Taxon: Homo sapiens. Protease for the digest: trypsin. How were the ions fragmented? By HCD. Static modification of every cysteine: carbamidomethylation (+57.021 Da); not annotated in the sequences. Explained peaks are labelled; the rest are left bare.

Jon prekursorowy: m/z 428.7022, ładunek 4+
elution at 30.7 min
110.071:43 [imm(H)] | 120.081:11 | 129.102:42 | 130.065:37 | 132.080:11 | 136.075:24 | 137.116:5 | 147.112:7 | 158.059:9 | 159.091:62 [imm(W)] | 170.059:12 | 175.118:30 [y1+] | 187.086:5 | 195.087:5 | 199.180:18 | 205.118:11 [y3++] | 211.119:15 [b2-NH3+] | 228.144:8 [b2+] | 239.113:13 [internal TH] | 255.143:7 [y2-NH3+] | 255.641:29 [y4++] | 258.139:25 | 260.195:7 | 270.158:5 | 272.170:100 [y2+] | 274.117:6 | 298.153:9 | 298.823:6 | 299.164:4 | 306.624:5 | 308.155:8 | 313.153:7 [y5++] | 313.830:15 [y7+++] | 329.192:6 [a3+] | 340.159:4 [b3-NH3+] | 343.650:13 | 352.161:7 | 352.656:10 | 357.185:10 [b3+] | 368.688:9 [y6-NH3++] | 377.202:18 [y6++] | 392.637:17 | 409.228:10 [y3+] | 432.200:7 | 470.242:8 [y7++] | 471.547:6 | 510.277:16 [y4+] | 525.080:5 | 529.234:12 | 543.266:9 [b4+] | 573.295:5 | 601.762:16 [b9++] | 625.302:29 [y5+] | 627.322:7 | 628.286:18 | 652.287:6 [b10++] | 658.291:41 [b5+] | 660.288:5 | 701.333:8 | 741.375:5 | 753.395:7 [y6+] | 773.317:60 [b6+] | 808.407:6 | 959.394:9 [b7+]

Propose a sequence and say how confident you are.
AREWDDWKDTHPR
Chance of being right: 99%

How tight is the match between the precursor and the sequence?
m/z calculated: 428.7038. Resulting error: -3.8 ppm.

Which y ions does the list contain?
y1, y2, y3, y4, y5, y6 and y7.